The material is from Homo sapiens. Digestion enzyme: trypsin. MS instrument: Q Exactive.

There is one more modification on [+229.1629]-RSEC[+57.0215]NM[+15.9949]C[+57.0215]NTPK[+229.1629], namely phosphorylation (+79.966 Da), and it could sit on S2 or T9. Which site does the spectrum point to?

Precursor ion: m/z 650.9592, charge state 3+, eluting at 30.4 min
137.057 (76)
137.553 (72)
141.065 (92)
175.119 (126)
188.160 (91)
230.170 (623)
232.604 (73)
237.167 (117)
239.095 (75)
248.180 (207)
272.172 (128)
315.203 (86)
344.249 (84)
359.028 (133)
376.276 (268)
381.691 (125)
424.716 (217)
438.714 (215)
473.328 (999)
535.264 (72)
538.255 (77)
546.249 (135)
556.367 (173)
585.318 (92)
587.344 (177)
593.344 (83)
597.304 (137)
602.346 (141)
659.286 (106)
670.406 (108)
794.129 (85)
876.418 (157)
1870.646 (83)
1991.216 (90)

A modification at T9 accounts for b5^2 at 438.714, b3 at 602.346 and b5 at 876.418, whereas one at S2 does not. The modification lies on T9, hence [+229.1629]-RSEC[+57.0215]NM[+15.9949]C[+57.0215]NT[+79.9663]PK[+229.1629].

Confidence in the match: very high
Marked peaks:
230.170	cleaved tag
237.167	y2^2
376.276	y1
381.691	b4^2
438.714	b5^2
473.328	y2
556.367	y3-H3PO4
585.318	b3-NH3
602.346	b3
670.406	y4-H3PO4
876.418	b5